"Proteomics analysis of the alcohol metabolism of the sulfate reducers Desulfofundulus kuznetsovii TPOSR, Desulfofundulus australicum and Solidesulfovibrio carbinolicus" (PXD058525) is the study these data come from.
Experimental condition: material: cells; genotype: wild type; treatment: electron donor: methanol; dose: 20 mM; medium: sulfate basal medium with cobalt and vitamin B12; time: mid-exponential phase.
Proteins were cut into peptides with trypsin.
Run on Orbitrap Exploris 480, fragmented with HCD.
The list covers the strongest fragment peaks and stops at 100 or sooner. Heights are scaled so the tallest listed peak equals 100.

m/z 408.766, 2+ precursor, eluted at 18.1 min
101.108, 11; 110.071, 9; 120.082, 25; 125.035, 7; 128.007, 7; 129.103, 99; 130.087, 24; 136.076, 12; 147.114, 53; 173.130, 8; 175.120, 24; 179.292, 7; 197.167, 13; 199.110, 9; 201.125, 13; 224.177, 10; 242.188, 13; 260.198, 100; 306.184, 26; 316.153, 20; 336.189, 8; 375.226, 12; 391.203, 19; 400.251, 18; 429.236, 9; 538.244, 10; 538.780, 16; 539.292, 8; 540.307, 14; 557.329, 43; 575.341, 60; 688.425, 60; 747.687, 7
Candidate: KLSIDLK, probability 0.99
PTMs: none
Chemical formula: C37H69N9O11
Explained intensity: 73%
Bond coverage: 5 of 6
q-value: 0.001
Protein: Molybdopterin oxidoreductase (C3Y92_08225, A0A4P6HJE4)
Position in protein: 497-503
Neutral mass: 815.517 Da
Order not shown by the fragments: S3-I4
Annotated peaks: 147.114 -> y1 | 260.198 -> y2 | 375.226 -> y3 | 575.341 -> y5 | 688.425 -> y6 | 242.188 -> b2 | 557.329 -> b5 | 129.103 -> y1-H2O | 130.087 -> y1-NH3 | 224.177 -> b2-H2O | 540.307 -> b5-NH3 | 101.108 -> a1 | 400.251 -> parent-NH3(2+) | 173.130 -> LS-CO internal | 201.125 -> LS internal | 316.153 -> SID internal | 429.236 -> LSID internal